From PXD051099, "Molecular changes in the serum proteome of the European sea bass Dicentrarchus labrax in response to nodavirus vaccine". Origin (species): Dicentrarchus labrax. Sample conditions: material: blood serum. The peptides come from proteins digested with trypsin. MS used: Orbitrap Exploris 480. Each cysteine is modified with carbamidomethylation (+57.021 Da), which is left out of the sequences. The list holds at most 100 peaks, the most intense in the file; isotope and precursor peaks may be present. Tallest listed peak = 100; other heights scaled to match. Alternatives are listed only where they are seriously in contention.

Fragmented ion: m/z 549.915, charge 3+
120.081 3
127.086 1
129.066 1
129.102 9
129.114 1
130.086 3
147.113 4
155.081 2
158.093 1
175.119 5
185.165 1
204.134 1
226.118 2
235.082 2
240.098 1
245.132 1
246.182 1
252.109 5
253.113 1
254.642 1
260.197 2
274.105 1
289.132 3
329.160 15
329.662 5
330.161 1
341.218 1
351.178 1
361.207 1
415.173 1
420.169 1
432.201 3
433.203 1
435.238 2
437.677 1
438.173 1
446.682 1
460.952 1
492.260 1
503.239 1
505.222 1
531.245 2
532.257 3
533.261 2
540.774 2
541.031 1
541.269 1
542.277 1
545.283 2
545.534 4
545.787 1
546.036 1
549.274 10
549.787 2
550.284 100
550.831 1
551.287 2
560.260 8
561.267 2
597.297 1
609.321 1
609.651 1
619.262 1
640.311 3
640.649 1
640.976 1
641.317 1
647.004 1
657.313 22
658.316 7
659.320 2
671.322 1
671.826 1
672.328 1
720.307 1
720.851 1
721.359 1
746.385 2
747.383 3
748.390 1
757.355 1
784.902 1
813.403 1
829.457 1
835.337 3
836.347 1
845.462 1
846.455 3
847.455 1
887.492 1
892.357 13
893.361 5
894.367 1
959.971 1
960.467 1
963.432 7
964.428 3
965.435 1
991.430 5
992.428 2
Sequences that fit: {"TRSCNTDGVPGAPCR": 0.99}
Monoisotopic mass: 1646.7253 Da; Share of listed intensity explained: 39%; Source protein: Complement component C9 (A0A8C4F532); Location: 631-645; Measured neutral mass: 1646.723 Da; Stretches of unproven order: T1-C4, P13-C14
Peak identities: 127.086 = internal-PG-CO; 129.066 = internal-GA; 129.114 = imm R; 155.081 = internal-PG; 158.093 = y1-NH3; 175.119 = y1; 226.118 = internal-PGA; 274.105 = internal-TDG; 329.160 = y6 2+; 329.662 = y6 2+ iso1; 330.161 = y6 2+ iso2; 415.173 = y3-NH3; 432.201 = y3; 433.203 = y3 iso1; 437.677 = b8-H2O 2+; 438.173 = b8-NH3 2+; 446.682 = b8 2+; 503.239 = y4; 505.222 = b4; 560.260 = y5; 561.267 = y5 iso1; 619.262 = b5; 657.313 = y6; 658.316 = y6 iso1; 659.320 = y6 iso2; 720.307 = b6; 813.403 = y8; 835.337 = b7; 836.347 = b7 iso1; 892.357 = b8; 893.361 = b8 iso1; 894.367 = b8 iso2; 963.432 = a9; 964.428 = a9 iso1; 965.435 = a9 iso2; 991.430 = b9; 992.428 = b9 iso1